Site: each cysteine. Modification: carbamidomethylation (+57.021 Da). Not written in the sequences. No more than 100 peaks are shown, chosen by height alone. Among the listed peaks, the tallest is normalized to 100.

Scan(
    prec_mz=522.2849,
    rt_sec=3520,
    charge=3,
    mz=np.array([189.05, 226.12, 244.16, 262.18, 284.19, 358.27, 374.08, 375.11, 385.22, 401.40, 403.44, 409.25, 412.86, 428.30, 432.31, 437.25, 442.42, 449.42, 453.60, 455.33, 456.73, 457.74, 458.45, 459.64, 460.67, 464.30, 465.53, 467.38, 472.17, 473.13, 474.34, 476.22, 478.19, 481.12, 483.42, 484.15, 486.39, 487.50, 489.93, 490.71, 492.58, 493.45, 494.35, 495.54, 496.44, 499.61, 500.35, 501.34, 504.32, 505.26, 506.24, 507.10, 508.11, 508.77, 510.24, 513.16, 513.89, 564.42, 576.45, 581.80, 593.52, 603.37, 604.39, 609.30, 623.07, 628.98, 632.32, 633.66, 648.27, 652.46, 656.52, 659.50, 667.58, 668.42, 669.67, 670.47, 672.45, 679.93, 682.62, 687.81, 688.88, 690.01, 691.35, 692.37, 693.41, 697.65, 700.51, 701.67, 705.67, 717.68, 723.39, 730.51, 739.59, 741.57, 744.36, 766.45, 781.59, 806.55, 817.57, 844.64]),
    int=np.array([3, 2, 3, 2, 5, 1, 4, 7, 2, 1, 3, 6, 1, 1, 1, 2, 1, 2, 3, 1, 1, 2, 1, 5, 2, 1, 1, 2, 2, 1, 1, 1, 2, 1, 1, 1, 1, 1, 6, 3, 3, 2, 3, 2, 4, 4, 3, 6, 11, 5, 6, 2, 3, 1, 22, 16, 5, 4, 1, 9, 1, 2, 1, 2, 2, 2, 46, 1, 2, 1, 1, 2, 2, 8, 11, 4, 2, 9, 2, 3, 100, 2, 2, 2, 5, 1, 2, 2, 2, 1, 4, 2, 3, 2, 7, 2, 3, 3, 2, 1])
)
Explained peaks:
449.42,y4
564.42,y5 +D
693.41,y6 +E
806.55,y7 +I
581.80,y10^2 +EIN
632.32,y11^2 +T
688.88,y12^2 +L
739.59,y13^2 +T
189.05,b2 +ST
679.93,y12-H2O^2
284.19,b3-H2O
668.42,b12-H2O^2
504.32,a5
Leading candidate: STLTEINIEDTK[Label:13C(6)15N(2)]GK[Label:13C(6)15N(2)] 99%
Mass error: +0.1 ppm; Backbone bonds with an ion: 8 of 13; Protein: Biotin carboxyl carrier protein of acetyl-CoA carboxylase (accB, A0A0H3K8R5); Position in protein: 16-29; Organism: Staphylococcus aureus; Residues the ladder does not order: E5-N7, T11-K14

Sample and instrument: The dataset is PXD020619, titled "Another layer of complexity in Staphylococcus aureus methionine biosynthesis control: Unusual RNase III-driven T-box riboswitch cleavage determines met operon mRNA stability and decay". Sample species: Staphylococcus aureus subsp. aureus str. Newman. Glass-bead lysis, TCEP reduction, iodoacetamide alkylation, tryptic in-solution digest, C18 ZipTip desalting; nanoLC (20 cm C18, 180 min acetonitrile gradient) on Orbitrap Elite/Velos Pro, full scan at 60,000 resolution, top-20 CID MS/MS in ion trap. Protease for the digest: trypsin. Fragmentation technique: CID. Low-resolution MS/MS; allow 0.5 m/z on fragment masses.